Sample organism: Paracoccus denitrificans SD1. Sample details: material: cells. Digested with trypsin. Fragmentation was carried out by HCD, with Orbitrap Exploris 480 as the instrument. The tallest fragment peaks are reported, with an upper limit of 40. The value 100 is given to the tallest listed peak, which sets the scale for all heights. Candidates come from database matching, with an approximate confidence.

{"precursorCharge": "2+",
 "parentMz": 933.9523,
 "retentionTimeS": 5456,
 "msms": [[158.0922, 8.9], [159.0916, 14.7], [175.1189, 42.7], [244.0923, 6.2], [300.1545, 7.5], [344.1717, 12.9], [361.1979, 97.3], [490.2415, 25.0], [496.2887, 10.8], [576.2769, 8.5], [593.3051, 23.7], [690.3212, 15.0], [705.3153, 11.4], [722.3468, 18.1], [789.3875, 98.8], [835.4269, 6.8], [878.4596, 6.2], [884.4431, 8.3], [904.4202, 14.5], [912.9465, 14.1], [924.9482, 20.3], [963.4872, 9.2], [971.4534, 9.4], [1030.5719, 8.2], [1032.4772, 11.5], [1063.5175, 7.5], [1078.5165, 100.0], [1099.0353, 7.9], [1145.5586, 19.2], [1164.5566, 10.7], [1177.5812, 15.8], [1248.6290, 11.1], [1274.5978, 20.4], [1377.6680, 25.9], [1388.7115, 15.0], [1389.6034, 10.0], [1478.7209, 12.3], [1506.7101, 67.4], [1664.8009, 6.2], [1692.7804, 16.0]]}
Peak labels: 175.1189 is y1 +R | 361.1979 is y2 +W | 490.2415 is y3 +E | 690.3212 is y5 +AE | 789.3875 is y6 +V | 904.4202 is y7 +D | 1032.4772 is y8 +Q | 1145.5586 is y9 +L | 1274.5978 is y10 +E | 593.3051 is b5 | 722.3468 is b6 +E | 835.4269 is b7 +L | 963.4872 is b8 +Q | 1078.5165 is b9 +D | 1177.5812 is b10 +V | 1248.6290 is b11 +A | 1377.6680 is b12 +E | 1506.7101 is b13 +E | 1692.7804 is b14 +W | 158.0922 is y1-NH3 | 344.1717 is y2-NH3 | 576.2769 is b5-NH3 | 705.3153 is b6-NH3 | 1478.7209 is a13 | 1664.8009 is a14 | 924.9482 is precursor-H2O^2 | 244.0923 is internal QD | 300.1545 is internal VAE | 159.0916 is imm W
Possible peptides:
1. [-17.0265]-QPIRDELQDVAEEWR, 0.99
PTMs: cyclisation to pyroglutamate on the N-terminus
Formula: C81H123N23O28
Precursor error: -0.4 ppm
Source protein: Elongation factor G (fusA, A1B023)
Position in protein: 211-225
Residues whose order the peaks leave open: Q1-D5